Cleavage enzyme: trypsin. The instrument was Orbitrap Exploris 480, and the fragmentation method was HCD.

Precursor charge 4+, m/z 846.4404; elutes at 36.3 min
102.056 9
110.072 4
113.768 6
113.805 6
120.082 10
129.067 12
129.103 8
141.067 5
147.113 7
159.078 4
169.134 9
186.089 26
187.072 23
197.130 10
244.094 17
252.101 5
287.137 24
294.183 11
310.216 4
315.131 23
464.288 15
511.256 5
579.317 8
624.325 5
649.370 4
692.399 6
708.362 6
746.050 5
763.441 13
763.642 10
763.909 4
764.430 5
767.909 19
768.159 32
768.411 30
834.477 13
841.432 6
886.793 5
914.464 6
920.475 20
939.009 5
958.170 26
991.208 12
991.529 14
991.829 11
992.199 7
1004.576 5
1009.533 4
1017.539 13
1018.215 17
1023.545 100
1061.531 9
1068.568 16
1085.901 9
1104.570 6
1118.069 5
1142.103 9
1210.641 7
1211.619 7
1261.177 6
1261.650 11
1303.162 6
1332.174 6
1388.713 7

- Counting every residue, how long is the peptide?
  Number of residues: 33.

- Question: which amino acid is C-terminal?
  Lysine, K.

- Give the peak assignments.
  147.11 = y1 +K | 294.18 = y2 +F | 464.29 = y4 +GL | 579.32 = y5 +D | 692.40 = y6 +I | 763.44 = y7 +A | 834.48 = y8 +A | 1004.58 = y10 +GL | 939.01 = y18++ | 1068.57 = y21++ +TGT | 1142.10 = y22++ +F | 1210.64 = y23++ +H | 886.79 = y25+++ +HT | 920.48 = y26+++ +T | 958.17 = y27+++ +I | 1023.55 = y29+++ +PV | 1104.57 = y32+++ +GGE | 129.07 = b2 +AG | 186.09 = b3 +G | 315.13 = b4 +E | 511.26 = b6 +PV | 624.33 = b12++ | 129.10 = y1-H2O | 1009.53 = y20-NH3++ | 287.14 = a4 | 141.07 = internal TG-H2O | 159.08 = internal TG | 169.13 = internal PV-CO | 187.07 = internal GE | 197.13 = internal PV | 244.09 = internal NE | 310.22 = internal PVI | 649.37 = internal PVITHT | 102.06 = imm. E | 110.07 = imm. H | 120.08 = imm. F

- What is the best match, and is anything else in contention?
  AGGEPVITHTHFTGTGTRFPNEAGLAAIDGLFK
Confidence: 99%

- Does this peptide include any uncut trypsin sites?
  It contains 1, located after R18.

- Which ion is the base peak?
  m/z 1023.545: y29+++, the last 29 residues (PVITHTHFTGTGTRFPNEAGLAAIDGLFK), charge 3+.

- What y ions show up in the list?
  y1, y2, y4, y5, y6, y7, y8, y10, y18, y21, y22, y23, y25, y26, y27, y29 and y32.